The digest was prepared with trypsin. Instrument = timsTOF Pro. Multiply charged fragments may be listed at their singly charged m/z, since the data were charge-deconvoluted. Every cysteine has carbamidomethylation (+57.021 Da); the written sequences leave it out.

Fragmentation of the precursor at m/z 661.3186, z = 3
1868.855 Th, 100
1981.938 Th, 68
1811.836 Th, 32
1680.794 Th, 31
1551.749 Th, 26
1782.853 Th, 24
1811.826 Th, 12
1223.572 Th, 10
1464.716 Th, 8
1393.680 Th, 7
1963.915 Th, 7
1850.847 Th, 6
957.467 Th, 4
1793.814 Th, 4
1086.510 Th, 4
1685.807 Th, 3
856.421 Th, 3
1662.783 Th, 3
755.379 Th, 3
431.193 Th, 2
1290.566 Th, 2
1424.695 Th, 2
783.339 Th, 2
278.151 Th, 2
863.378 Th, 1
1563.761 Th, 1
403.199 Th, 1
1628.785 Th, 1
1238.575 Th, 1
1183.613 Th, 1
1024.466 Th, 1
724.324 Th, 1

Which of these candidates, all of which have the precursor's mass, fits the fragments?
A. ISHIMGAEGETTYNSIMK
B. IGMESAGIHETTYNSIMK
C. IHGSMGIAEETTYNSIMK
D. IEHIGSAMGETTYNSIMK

The answer is B. Series b and y, matched ions: 6 for A, 13 for B, 6 for C and 6 for D.

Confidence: confident
Matched peaks: y2+ at 278.151, y6+ at 755.379, y7+ at 856.421, y8+ at 957.467, y9+ at 1086.510, y10+ at 1223.572, y12+ at 1393.680, y13+ at 1464.716, y14+ at 1551.749, y15+ at 1680.794, y16+ at 1811.826, y17+ at 1868.855, b4+ at 431.193, y15-H2O+ at 1662.783, y16-H2O+ at 1793.814, y17-H2O+ at 1850.847, a4+ at 403.199, precursor+ at 1981.938